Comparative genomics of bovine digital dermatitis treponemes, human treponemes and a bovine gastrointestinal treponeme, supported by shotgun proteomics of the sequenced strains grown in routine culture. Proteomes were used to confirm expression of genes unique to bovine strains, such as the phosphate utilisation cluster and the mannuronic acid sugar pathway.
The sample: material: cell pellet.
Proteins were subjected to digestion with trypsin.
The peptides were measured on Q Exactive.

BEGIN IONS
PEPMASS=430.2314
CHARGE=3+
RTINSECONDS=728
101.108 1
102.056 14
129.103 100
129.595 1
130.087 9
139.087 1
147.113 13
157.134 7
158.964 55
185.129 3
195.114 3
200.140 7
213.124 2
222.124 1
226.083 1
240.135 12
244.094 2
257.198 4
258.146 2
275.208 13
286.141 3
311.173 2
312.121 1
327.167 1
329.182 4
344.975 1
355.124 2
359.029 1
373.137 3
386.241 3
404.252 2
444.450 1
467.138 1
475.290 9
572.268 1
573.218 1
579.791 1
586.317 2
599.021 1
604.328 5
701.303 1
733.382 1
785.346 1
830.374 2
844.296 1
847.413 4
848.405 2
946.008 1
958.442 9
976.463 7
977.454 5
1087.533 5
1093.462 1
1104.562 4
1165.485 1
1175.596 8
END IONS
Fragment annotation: y1 +K 147.113; y2 +K 275.208; y3 +E 404.252; y4 +A 475.290; y5 +E 604.328; y6 +E 733.382; y7 +N 847.413; y8 +E 976.463; y9 +K 1104.562; y10 +A 1175.596; b2 +LA 185.129; y1-H2O 129.103; y1-NH3 130.087; y2-H2O 257.198; y2-NH3²⁺ 129.595; y3-H2O 386.241; y5-H2O 586.317; y9-NH3 1087.533; y10-NH3²⁺ 579.791; b4-NH3²⁺ 213.124; a2 157.134; int AKE-H2O 311.173; int AKE 329.182; int ENE-H2O 355.124; int ENE 373.137; imm(K) 101.108; imm(E) 102.056
What it could be:
  LAKENEEAEKK (99%)
Mods: none
Mass error: +4.1 ppm
Explained intensity: 65%
Cleavages seen: 10 of 10
Residues the ladder does not order: none